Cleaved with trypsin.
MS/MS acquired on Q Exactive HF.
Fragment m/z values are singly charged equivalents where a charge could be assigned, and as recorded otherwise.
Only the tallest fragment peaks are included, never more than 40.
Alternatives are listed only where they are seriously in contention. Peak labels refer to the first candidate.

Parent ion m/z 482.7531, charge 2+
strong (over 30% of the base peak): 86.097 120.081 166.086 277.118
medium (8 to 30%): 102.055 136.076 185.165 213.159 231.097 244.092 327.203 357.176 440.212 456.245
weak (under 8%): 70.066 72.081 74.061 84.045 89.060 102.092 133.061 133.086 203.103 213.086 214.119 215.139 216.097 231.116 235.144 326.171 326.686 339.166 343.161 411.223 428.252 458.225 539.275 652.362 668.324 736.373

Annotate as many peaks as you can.
166.086 is y(1); 213.159 is b(2); 327.203 is b(3); 456.245 is b(4); 277.118 is y(2)-H2O; 652.362 is b(6)-H2O; 185.165 is a(2); 428.252 is a(4); 203.103 is int. TE-CO; 213.086 is int. TE-H2O; 214.119 is int. VN; 215.139 is int. LT; 216.097 is int. NE-CO; 231.097 is int. TE; 244.092 is int. NE; 339.166 is int. NEL-H2O; 343.161 is int. VNE; 357.176 is int. NEL; 458.225 is int. NELT; 72.081 is V immonium; 74.061 is T immonium; 84.045 is E-H2O immonium; 86.097 is L/I immonium; 102.055 is E immonium; 120.081 is F immonium

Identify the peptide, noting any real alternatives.
LVNELTEF - 0.90

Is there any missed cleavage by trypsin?
The peptide contains none.

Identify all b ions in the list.
b2, b3 and b4.